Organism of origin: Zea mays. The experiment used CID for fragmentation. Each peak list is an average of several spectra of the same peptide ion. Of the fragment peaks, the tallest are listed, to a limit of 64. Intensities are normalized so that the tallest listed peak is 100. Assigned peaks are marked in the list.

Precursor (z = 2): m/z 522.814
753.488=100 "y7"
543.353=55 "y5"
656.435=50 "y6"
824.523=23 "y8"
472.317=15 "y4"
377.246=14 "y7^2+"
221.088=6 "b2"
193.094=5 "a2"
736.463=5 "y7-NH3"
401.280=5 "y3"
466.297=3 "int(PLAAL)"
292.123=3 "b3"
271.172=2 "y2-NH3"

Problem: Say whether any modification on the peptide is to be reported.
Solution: None to report.

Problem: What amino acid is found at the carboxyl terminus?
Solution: Arginine (R).

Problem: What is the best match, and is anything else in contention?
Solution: GYAPLAALLR (confident)